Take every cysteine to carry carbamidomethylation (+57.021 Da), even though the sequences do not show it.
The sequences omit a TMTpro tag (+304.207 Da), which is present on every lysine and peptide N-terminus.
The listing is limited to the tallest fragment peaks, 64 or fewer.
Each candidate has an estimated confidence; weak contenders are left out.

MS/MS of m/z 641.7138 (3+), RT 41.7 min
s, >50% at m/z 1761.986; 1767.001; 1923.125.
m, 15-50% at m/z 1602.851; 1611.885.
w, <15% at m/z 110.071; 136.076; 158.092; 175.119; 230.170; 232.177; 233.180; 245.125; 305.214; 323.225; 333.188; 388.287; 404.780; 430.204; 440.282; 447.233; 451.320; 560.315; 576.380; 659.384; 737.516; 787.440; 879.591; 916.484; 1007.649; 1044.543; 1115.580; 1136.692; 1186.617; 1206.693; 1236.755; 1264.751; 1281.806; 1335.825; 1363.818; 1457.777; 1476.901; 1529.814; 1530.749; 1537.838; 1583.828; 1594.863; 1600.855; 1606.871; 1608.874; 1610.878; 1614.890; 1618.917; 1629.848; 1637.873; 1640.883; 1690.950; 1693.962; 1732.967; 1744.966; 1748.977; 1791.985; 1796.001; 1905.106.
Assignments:
m/z 175.119: y1 +R
m/z 333.188: y3 +AS
m/z 447.233: y4 +N
m/z 560.315: y5 +L
m/z 659.384: y6 +V
m/z 787.440: y7 +Q
m/z 916.484: y8 +E
m/z 1044.543: y9 +Q
m/z 1115.580: y10 +A
m/z 1186.617: y11 +A
m/z 737.516: b1 +K
m/z 404.780: b2(2+) +A
m/z 879.591: b3 +A
m/z 1007.649: b4 +Q
m/z 1136.692: b5 +E
m/z 1264.751: b6 +Q
m/z 1363.818: b7 +V
m/z 1476.901: b8 +L
m/z 158.092: y1-NH3
m/z 245.125: y2-NH3
m/z 430.204: y4-NH3
m/z 1236.755: a6
m/z 1335.825: a7
m/z 1923.125: parent
m/z 305.214: intact tag
Putative peptide: KAAQEQVLNASR
Probability: 99%
Could also be: none in contention
Mods: only the fixed ones | Monoisotopic mass: 1922.1195 Da | Share of listed intensity explained: 34% | Bond coverage: 10 of 11 | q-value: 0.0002 | Precursor neutral mass: 1922.120 Da | Order not fixed by the main ion series: A10-S11

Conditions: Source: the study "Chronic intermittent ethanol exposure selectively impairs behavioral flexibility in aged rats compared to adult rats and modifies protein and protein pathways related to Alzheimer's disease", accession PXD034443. Derived from Rattus norvegicus. Conditions of this sample: material: hippocampus; time: young adult (8 weeks old at start); tmt mix: ethanol gavage and water gavage rats; fraction: 8. The sample was digested using trypsin. Instrument for these spectra: Q Exactive HF.